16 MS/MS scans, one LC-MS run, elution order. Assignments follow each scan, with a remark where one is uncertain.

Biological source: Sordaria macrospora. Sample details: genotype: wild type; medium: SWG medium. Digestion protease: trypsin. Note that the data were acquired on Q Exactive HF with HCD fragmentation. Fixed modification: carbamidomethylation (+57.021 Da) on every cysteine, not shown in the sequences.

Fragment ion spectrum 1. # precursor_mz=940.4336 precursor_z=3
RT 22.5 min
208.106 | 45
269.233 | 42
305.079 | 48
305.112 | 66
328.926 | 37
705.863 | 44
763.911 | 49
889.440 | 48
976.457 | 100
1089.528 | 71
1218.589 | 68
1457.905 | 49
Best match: TPAN[Deamidated]GKKEEDQNASEELSEEDQQLK with an M+1 precursor
Reliability: 40%
Could also be: TPANGKKEEDQN[Deamidated]ASEELSEEDQQLK with an M+1 precursor (prob. 15%)
Fragment matches (best match): 976.457 (y8) | 1089.528 (y9) | 1218.589 (y10) | 889.440 (y7)

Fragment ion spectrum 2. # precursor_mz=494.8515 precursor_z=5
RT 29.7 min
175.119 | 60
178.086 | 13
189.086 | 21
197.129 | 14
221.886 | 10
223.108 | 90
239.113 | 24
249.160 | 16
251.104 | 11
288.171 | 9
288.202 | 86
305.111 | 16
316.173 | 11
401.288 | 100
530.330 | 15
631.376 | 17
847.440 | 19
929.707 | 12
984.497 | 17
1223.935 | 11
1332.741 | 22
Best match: TSSYLTHPVFNTHHSETELLR with an M+1 precursor
Reliability: 85%
Formula: C109H165N31O35 | Calculated monoisotopic mass: 2468.2084 Da | Protein: Glycine cleavage system P protein (SMACR_05995, A0A8S8ZUT7)
Fragment matches: 401.288 (y3) | 223.108 (SY-CO internal) | 288.202 (y2) | 175.119 (y1) | 239.113 (TH internal) | 189.086 (b2) | 847.440 (y7) | 984.497 (y8) | 631.376 (y5) | 530.330 (y4) | 197.129 (PV internal) | 251.104 (SY internal)

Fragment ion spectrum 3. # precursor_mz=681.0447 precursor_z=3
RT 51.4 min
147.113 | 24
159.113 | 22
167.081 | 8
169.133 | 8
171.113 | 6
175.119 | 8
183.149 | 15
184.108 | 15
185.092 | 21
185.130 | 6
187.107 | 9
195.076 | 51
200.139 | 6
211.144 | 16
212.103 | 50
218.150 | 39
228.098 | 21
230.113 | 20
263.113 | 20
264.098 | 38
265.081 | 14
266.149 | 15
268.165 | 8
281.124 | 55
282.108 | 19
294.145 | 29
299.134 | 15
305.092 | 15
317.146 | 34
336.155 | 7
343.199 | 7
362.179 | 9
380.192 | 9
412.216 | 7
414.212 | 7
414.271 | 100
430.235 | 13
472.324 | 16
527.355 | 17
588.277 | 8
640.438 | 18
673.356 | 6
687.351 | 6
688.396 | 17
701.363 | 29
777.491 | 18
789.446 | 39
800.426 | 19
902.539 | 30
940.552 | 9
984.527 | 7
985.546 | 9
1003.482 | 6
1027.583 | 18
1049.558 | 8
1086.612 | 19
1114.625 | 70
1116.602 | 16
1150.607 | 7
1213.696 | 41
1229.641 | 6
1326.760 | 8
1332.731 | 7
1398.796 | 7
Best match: NPSVSSAALVSSYHLLPVAK with an M+1 precursor
Reliability: 99%
Formula: C92H150N24O28 | Calculated monoisotopic mass: 2039.1051 Da | Protein: Coatomer subunit gamma (SMACR_05435, A0A8S8ZPL8)
Fragment matches: 414.271 (y4) | 1114.625 (y10) | 281.124 (b3-H2O) | 195.076 (b2-NH3) | 212.103 (b2) | 1213.696 (y11) | 218.150 (y2) | 317.146 (SSAA internal) | 147.113 (y1) | 159.113 (y3^2) | 185.092 (PS internal) | 230.113 (SAA internal) | 282.108 (b3-NH3) | 777.491 (y7) | 640.438 (y6) | 1027.583 (y9) | 527.355 (y5) | 211.144 (LP internal) | 184.108 (a2) | 183.149 (LP-CO internal) | 299.134 (b3) | 380.192 (b4-H2O) | 940.552 (y8) | 187.107 (SV internal) | 167.081 (PS-H2O internal) | 268.165 (PVA internal) | 1326.760 (y12) | 343.199 (SAAL internal) | 414.212 (YHL internal) | 171.113 (VA internal) | 185.130 (AL internal) | 200.139 (y2-H2O)

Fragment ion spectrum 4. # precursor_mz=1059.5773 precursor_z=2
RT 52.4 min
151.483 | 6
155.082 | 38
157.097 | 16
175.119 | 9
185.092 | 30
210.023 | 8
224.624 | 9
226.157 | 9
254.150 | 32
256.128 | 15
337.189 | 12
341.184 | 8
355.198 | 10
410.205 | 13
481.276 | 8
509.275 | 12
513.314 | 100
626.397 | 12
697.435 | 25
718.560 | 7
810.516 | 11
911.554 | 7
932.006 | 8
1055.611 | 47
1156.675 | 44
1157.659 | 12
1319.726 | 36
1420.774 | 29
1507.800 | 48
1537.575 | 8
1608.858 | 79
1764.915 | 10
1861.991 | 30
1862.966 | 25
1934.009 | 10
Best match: SPAPGVTSTYTGSTIALPIQR with an M+1 precursor
Reliability: 99%
Formula: C93H153N25O31 | Calculated monoisotopic mass: 2116.1164 Da | Protein: non-specific serine/threonine protein kinase (SMACR_08843, A0A8S8ZHF6)
Fragment matches: 513.314 (y4) | 1608.858 (y15) | 1507.800 (y14) | 1055.611 (y10) | 1156.675 (y11) | 155.082 (PG internal) | 1319.726 (y12) | 254.150 (PGV internal) | 185.092 (b2) | 1861.991 (y18) | 1420.774 (y13) | 697.435 (y6) | 157.097 (a2) | 256.128 (b3) | 410.205 (b5) | 509.275 (b6) | 626.397 (y5) | 810.516 (y7) | 1764.915 (y17) | 355.198 (PGVT internal) | 175.119 (y1) | 481.276 (a6) | 911.554 (y8)

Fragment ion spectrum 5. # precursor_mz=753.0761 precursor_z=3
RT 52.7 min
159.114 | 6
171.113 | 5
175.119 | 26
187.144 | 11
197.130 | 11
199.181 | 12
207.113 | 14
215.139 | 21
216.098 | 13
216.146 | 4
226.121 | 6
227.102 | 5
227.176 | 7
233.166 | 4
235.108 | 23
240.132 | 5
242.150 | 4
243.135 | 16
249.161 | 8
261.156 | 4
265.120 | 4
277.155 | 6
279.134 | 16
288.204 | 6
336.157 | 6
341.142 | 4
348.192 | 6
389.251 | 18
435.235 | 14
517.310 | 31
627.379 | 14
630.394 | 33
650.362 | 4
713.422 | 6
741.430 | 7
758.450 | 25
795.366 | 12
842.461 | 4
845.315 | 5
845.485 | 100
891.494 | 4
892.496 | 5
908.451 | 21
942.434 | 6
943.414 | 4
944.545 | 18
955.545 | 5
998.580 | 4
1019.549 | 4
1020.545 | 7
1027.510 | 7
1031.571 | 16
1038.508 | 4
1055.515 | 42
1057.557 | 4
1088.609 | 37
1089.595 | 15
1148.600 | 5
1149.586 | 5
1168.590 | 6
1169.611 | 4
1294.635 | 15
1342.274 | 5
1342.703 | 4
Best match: IGLTQHEEFLGSVSQLQTIR with an M+1 precursor
Reliability: 99%
Formula: C99H162N28O32 | Calculated monoisotopic mass: 2255.1910 Da | Protein: Exocyst complex component SEC15 (SMACR_08083, A0A8S8ZQI0)
Fragment matches: 845.485 (y7) | 1055.515 (b9) | 1088.609 (y10) | 630.394 (y5) | 517.310 (y4) | 175.119 (y1) | 758.450 (y6) | 215.139 (LT internal) | 908.451 (b8) | 944.545 (y8) | 389.251 (y3) | 1294.635 (b12-H2O) | 216.098 (SQ internal) | 187.144 (LT-CO internal) | 197.130 (LT-H2O internal) | 741.430 (y6-NH3) | 1168.590 (b10) | 288.204 (y2) | 171.113 (b2) | 650.362 (b6) | 242.150 (QL internal)

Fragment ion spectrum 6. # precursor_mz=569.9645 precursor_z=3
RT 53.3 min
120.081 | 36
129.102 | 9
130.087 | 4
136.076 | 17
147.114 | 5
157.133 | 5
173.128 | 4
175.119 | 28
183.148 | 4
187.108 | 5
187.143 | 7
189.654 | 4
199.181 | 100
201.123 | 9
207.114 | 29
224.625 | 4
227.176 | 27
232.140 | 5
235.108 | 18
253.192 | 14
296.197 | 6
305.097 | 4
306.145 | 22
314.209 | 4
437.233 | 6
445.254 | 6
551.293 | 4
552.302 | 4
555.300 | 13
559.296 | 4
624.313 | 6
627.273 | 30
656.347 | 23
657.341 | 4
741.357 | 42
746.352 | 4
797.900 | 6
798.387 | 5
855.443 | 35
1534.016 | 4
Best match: LLSFAIADGAAPNNVGR with a sodium ion in place of a proton (+21.982 Da); the site is not settled
Reliability: 90%
Protein: Alanine--tRNA ligase (ALA1, A0A8S8ZG11)
Fragment matches: 199.181 (a2) | 741.357 (y15^2) | 120.081 (immonium F) | 855.443 (y9) | 207.114 (SF-CO internal) | 175.119 (y1) | 227.176 (b2) | 656.347 (y6) | 306.145 (SFA internal) | 235.108 (SF internal) | 201.123 (LS internal) | 797.900 (y16^2) | 445.254 (y4) | 624.313 (y13^2) | 296.197 (b3-H2O) | 232.140 (y2) | 559.296 (y5) | 173.128 (LS-CO internal) | 314.209 (b3)

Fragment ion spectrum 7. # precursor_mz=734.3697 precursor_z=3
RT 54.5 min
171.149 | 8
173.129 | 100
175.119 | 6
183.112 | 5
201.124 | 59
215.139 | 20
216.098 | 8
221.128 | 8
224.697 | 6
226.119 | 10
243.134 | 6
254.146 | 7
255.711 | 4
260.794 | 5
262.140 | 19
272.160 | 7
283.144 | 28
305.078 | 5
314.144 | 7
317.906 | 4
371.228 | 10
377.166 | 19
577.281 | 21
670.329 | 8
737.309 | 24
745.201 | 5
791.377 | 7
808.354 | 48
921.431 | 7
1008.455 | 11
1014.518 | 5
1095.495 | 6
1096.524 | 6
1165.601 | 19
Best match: TVIGITFGNSNSSIACTVDDK with an M+2 precursor
Reliability: 80%
Fragment matches: 173.129 (a2) | 201.124 (b2) | 808.354 (y7) | 737.309 (y6) | 577.281 (y5) | 215.139 (IT internal) | 262.140 (y2) | 377.166 (y3) | 1008.455 (y9) | 371.228 (b4) | 921.431 (y8) | 272.160 (GIT internal) | 1095.495 (y10) | 183.112 (b2-H2O)

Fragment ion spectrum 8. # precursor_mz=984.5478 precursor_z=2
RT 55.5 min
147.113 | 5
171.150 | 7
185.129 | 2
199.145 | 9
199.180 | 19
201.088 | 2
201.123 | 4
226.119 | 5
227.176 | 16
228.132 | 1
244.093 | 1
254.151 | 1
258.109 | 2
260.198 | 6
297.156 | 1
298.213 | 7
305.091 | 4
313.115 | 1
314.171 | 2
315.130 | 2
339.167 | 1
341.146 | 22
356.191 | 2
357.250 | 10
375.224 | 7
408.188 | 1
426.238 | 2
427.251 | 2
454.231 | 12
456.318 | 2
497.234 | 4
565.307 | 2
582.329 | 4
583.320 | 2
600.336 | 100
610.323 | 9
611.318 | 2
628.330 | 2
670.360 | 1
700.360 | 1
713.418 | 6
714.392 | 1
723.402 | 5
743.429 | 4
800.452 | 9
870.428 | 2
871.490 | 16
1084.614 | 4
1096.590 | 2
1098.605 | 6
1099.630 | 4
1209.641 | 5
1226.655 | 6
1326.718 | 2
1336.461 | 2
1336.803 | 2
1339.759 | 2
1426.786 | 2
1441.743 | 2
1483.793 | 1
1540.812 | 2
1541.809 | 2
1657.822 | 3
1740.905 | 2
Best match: IIAEGGSIQNIASIPQDIK with an M+1 precursor
Reliability: 99%
Formula: C86H147N23O29 | Calculated monoisotopic mass: 1966.0735 Da | Protein: Ribonucleoside-diphosphate reductase (SMACR_07771, A0A8S8ZNK6)
Fragment matches: 600.336 (y5) | 341.146 (PQD internal) | 199.180 (a2) | 871.490 (y8) | 227.176 (b2) | 454.231 (IPQD internal) | 800.452 (y7) | 610.323 (b7-H2O) | 298.213 (b3) | 375.224 (y3) | 260.198 (y2) | 1098.605 (y10) | 713.418 (y6) | 226.119 (PQ internal) | 1209.641 (y11-NH3) | 723.402 (b8-H2O) | 147.113 (y1) | 582.329 (y5-H2O) | 201.123 (SI internal) | 1339.759 (y12) | 314.171 (IAE internal) | 426.238 (SIPQ internal) | 628.330 (b7) | 201.088 (AE internal) | 1541.809 (y15 M+1) | 1540.812 (y15) | 258.109 (AEG internal) | 1740.905 (y17) | 315.130 (AEGG internal) | 1096.590 (b11) | 185.129 (IA internal) | 356.191 (IQN internal) | 427.251 (b4) | 1426.786 (y13) | 1483.793 (y14) | 228.132 (NI internal) | 244.093 (QD internal)

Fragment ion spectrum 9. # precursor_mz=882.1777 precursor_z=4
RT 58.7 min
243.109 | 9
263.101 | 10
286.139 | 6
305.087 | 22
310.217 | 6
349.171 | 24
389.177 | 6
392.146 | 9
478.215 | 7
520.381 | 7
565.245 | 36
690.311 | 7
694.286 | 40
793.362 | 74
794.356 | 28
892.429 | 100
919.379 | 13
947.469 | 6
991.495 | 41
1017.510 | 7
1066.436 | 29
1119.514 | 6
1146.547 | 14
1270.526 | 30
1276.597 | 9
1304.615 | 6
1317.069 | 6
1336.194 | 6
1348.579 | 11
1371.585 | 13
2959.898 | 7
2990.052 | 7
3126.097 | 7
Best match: DGINQPHALAEEATFINHNFANQVVVESESDK with an M+2 precursor
Reliability: 75%
Could also be: DGINQPHALAEEATFIN[Deamidated]HNFANQVVVESESDK with an M+1 precursor (prob. 5%); DGINQPHALAEEATFINHN[Deamidated]FANQVVVESESDK with an M+1 precursor (prob. 5%)
A deamidated peptide is hard to tell from a heavier isotope of the unmodified one.
Protein: Eukaryotic translation initiation factor 3 subunit D (SMACR_00329, A0A8S9A703)
Fragment matches (best match): 892.429 (y8) | 793.362 (y7) | 991.495 (y9) | 694.286 (y6) | 565.245 (y5) | 349.171 (y3) | 1146.547 (b11) | 243.109 (NQ internal) | 478.215 (y4) | 1017.510 (b10) | 1304.615 (y12) | 286.139 (b3)

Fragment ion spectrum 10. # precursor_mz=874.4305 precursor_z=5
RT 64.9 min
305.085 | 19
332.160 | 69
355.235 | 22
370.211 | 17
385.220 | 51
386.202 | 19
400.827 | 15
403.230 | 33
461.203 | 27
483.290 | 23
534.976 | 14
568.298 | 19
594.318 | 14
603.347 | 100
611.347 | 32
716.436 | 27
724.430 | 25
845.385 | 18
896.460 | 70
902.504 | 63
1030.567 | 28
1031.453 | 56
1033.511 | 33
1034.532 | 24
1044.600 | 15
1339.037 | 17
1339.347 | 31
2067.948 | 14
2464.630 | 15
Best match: IQLQQLVAATGNPNEHGTDESLAEDFYYQVHSQIQAGHR with an M+3 precursor
Reliability: 50%
Fragment matches: 896.460 (y8) | 1033.511 (y9) | 611.347 (b5) | 724.430 (b6) | 483.290 (b4) | 355.235 (b3) | 568.298 (y5) | 594.318 (b5-NH3)

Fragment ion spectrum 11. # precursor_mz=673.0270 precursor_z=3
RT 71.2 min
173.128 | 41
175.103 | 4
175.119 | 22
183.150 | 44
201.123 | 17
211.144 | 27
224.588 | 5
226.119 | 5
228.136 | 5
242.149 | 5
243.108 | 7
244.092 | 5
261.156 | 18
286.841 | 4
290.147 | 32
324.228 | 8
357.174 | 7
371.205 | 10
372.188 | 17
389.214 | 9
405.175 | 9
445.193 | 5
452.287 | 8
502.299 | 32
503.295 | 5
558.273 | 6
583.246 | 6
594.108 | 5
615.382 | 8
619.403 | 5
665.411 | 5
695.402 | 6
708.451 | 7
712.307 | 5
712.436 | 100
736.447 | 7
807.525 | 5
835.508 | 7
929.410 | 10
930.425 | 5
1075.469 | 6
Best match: SLEDLQNEYLVPIIQNK with an M+1 precursor
Reliability: 95%
Formula: C90H146N22O30 | Calculated monoisotopic mass: 2015.0575 Da | Protein: Exocyst complex component SEC15 (SMACR_08083, A0A8S8ZQI0)
Fragment matches: 712.436 (y6) | 183.150 (PI-CO internal) | 173.128 (a2) | 502.299 (y4) | 211.144 (PI internal) | 261.156 (y2) | 372.188 (y3-NH3) | 201.123 (b2) | 371.205 (y3-H2O) | 389.214 (y3) | 615.382 (y5) | 452.287 (PIIQ internal) | 324.228 (PII internal) | 243.108 (QN internal) | 357.174 (DLQ internal) | 695.402 (y6-NH3) | 558.273 (b5) | 242.149 (LQ internal) | 445.193 (b4) | 244.092 (NE internal)

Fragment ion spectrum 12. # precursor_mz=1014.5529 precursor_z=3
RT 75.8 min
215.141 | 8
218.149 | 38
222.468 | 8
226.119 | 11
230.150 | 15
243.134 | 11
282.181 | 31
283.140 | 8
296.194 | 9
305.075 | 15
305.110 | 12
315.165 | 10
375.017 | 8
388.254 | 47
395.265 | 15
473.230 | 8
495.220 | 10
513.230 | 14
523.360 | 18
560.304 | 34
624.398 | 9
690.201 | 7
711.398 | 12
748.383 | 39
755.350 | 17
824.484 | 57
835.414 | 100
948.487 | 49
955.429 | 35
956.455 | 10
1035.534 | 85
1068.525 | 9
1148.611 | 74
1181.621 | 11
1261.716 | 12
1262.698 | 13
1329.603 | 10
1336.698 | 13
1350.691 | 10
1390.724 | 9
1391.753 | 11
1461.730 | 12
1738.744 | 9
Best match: AETKPALLPQGTEIEAEILSLSSTGDGLAK with an M+2 precursor
Reliability: 90%
Formula: C132H223N33O48 | Calculated monoisotopic mass: 3038.6023 Da | Protein: tRNA (uracil(54)-C(5))-methyltransferase (SMACR_06771, A0A8S8ZRM9)
Fragment matches: 835.414 (y9) | 1035.534 (y11) | 1148.611 (y12) | 824.484 (b8) | 948.487 (y10) | 388.254 (y4) | 748.383 (y8) | 218.149 (y2) | 560.304 (y6) | 282.181 (PAL internal) | 395.265 (PALL internal) | 230.150 (TK internal) | 513.230 (PQGTE internal) | 1336.698 (b13) | 1261.716 (y13) | 711.398 (b7) | 226.119 (PQ internal) | 243.134 (EI internal) | 1181.621 (b23-NH3^2) | 1390.724 (y14) | 283.140 (PQG internal)

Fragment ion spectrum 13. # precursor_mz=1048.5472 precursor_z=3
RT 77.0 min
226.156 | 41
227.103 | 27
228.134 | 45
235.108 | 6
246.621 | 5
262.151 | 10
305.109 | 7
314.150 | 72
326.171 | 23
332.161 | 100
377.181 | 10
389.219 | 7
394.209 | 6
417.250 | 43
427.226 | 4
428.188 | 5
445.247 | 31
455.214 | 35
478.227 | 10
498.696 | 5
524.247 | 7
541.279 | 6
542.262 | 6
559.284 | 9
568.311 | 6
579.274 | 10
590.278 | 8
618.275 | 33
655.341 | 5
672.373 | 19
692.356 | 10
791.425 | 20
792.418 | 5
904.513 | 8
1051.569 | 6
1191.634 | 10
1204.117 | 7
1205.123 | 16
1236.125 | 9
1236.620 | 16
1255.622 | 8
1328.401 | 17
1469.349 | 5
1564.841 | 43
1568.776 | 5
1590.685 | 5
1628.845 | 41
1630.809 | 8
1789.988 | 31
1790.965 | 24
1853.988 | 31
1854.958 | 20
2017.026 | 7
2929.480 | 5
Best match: LNPSFLPEVEYPKPLYGM[Oxidation]FLVITSESR with an M+1 precursor
Reliability: 99%
Formula: C147H224N32O42S | Calculated monoisotopic mass: 3141.6097 Da | Protein: NAD-specific glutamate dehydrogenase (SMACR_01896, A0A8S8ZTD9)
Fragment matches: 332.161 (PSF internal) | 314.150 (PSF-H2O internal) | 228.134 (b2) | 1564.841 (y14-CH4SO) | 1628.845 (y14) | 455.214 (PEVE internal) | 618.275 (PEVEY internal) | 1853.988 (y16) | 1789.988 (y16-CH4SO) | 445.247 (PSFL internal) | 326.171 (PEV internal) | 791.425 (y7) | 672.373 (b6) | 1236.620 (y21^2 M+1) | 579.274 (y5) | 262.151 (y2) | 1191.634 (y11-CH4SO) | 478.227 (y4) | 692.356 (y6) | 559.284 (b5) | 1236.125 (y21^2) | 1255.622 (y11) | 904.513 (y8) | 2017.026 (y17) | 389.219 (YPK internal) | 1051.569 (y9) | 541.279 (b5-H2O) | 542.262 (b5-NH3) | 394.209 (b4-H2O) | 655.341 (b6-NH3)

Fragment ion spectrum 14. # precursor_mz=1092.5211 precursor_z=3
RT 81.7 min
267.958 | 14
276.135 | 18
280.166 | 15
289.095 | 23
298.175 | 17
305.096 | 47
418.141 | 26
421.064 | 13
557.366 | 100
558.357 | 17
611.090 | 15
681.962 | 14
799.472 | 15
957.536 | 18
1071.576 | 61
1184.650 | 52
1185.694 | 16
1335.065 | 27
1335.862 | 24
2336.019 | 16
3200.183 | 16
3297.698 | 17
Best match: TTM[Oxidation]CAEFSQIFQLCQEVLNSANQPSLIK with an M+2 precursor
Reliability: 15%
Could also be: TTM[Oxidation]CAEFSQIFQ[Deamidated]LCQEVLNSANQPSLIK with an M+1 precursor (prob. 15%); TTM[Oxidation]CAEFSQ[Deamidated]IFQLCQEVLNSANQPSLIK with an M+1 precursor (prob. 15%); TTM[Oxidation]CAEFSQIFQLCQ[Deamidated]EVLNSANQPSLIK with an M+1 precursor (prob. 15%)
A deamidated peptide is hard to tell from a heavier isotope of the unmodified one.
Fragment matches (best match): 557.366 (y5) | 1071.576 (y10) | 1184.650 (y11) | 418.141 (CQE internal) | 289.095 (CQ internal) | 957.536 (y9) | 276.135 (FQ internal) | 298.175 (PSL internal) | 280.166 (PSL-H2O internal) | 799.472 (y7)

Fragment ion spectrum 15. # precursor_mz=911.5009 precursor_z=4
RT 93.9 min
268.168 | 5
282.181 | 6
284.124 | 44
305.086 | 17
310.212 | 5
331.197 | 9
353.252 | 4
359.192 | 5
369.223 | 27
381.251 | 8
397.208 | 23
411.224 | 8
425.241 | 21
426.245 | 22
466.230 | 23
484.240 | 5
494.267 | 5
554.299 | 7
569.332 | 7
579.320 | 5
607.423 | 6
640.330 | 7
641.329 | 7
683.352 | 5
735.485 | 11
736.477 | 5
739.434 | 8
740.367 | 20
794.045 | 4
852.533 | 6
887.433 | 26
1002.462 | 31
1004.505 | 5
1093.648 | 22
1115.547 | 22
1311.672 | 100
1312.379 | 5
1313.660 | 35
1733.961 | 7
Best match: STGLPLGLLLQPLAETQPGELSIPVLDFGEQGPPR with an M+3 precursor
Reliability: 85%
Could also be: STGLPLGLLLQPLAETQ[Deamidated]PGELSIPVLDFGEQGPPR with an M+2 precursor (prob. 5%)
A deamidated peptide is hard to tell from a heavier isotope of the unmodified one.
Formula: C165H267N41O51 | Calculated monoisotopic mass: 3638.9560 Da | Protein: Uncharacterized protein (SMACR_05922, A0A8S9A0C2)
Fragment matches (best match): 1311.672 (y12) | 284.124 (PGE internal) | 1002.462 (y9) | 369.223 (y3) | 887.433 (y8) | 397.208 (PGEL internal) | 1115.547 (y10) | 426.245 (y4) | 1093.648 (b11) | 425.241 (PVLD internal) | 740.367 (y7) | 331.197 (a4) | 381.251 (GLPL internal) | 739.434 (b8) | 411.224 (PLAE internal) | 641.329 (PLAETQ internal M+1) | 569.332 (b6) | 640.330 (PLAETQ internal) | 554.299 (y5) | 282.181 (PLA internal) | 359.192 (b4) | 310.212 (IPV internal) | 484.240 (PGELS internal) | 683.352 (y6)

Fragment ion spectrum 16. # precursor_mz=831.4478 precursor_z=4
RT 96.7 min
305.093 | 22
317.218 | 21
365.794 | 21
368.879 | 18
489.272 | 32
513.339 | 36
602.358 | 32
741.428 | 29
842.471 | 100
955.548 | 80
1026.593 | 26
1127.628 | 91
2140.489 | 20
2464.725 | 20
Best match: LIFDLLEASASTVIYEAASSLTALTNNPVAVK with an M+1 precursor
Reliability: 90%
Formula: C150H245N35O49 | Calculated monoisotopic mass: 3320.7755 Da | Protein: Coatomer subunit beta (SMACR_07343, A0A8S8ZH61)
Fragment matches: 842.471 (y8) | 1127.628 (y11) | 955.548 (y9) | 513.339 (y5) | 489.272 (b4) | 602.358 (b5) | 741.428 (y7) | 1026.593 (y10) | 317.218 (y3)